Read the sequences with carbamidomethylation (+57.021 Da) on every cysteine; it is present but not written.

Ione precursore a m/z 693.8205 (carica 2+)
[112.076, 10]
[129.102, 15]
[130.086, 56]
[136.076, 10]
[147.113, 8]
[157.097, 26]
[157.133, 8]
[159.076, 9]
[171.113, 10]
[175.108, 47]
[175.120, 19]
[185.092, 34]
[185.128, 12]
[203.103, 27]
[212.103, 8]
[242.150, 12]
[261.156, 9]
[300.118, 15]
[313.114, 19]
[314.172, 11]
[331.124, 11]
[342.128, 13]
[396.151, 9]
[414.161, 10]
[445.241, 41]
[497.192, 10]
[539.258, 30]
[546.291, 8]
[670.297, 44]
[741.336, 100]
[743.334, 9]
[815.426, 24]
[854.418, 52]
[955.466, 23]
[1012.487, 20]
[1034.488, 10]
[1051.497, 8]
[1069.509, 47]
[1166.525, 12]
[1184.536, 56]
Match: TTDGGTIAMSNYR
Certainty: confident
Modifications: none; Elemental formula: C56H91N17O22S; Intensity explained: 66%; Cleavages seen: 9 of 12; Taxon: Spodoptera frugiperda
Peak annotations:
* 136.076 = Imm-Y
* 157.133 = int. IA-CO
* 159.076 = int. GT
* 175.108 = a2
* 175.120 = y1
* 185.092 = b2-H2O
* 185.128 = int. IA
* 203.103 = b2
* 300.118 = b3-H2O
* 331.124 = int. TDGG
* 414.161 = b5-H2O
* 539.258 = y4
* 670.297 = y5
* 741.336 = y6
* 854.418 = y7
* 955.466 = y8
* 1012.487 = y9
* 1051.497 = y10-H2O
* 1069.509 = y10
* 1166.525 = y11-H2O
* 1184.536 = y11

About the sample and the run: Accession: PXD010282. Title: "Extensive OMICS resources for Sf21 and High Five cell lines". Organisms in this study: Spodoptera frugiperda and Trichoplusia ni. Sample conditions: strain: Sf21; material: cells; extract: tryptic peptides, high pH reversed-phase prefractionated; method: MaxQuant Andromeda peak list, HCD FTMS. Proteins were cut into peptides with trypsin. Where isotope peaks gave a fragment's charge, it was converted to its singly charged m/z.